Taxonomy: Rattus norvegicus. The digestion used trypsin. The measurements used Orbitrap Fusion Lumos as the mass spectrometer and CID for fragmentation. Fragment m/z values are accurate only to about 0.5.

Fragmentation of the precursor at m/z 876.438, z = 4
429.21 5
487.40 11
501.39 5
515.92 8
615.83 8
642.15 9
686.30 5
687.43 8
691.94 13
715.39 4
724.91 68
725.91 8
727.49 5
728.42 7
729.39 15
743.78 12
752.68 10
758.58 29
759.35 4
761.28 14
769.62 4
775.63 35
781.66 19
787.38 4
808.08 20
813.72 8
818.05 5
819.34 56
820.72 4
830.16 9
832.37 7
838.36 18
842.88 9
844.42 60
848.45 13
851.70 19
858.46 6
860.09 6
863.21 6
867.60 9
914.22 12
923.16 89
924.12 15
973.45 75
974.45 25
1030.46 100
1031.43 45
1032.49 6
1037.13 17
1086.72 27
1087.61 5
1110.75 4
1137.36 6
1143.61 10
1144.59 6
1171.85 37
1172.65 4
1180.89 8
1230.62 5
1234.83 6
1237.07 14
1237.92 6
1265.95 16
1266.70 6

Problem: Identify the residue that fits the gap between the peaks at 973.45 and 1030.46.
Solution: The gap equals 57.01 and corresponds to glycine (G), which has a residue mass of 57.02.

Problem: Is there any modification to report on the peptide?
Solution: Yes, this peptide has a TMTpro tag on the N-terminus.

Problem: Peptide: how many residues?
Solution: 29 residues long.

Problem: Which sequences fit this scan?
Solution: [+304.2071]-RPGDTAVQEDLQETPMVTSLGPDTQDLER (confidence 0.99)

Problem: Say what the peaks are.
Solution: 1030.46 (y9) | 923.16 (b14 2+) | 973.45 (y8) | 1031.43 (y9 isotope) | 1171.85 (b19-H2O 2+) | 1086.72 (b17 2+) | 974.45 (y8 isotope) | 808.08 (b12 2+) | 781.66 (y14 2+) | 1037.13 (b16 2+) | 1265.95 (b21 2+) | 1237.07 (b20 2+) | 761.28 (y6) | 743.78 (b11 2+) | 914.22 (b14-H2O 2+) | 487.40 (y8 2+) | 1143.61 (y10) | 830.16 (y15 2+) | 687.43 (b10 2+) | 615.83 (y11 2+) | 515.92 (y9 2+) | 858.46 (y7-H2O) | 1144.59 (y10 isotope) | 1230.62 (y11) | 501.39 (b7 2+)

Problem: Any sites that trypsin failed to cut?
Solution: No, none.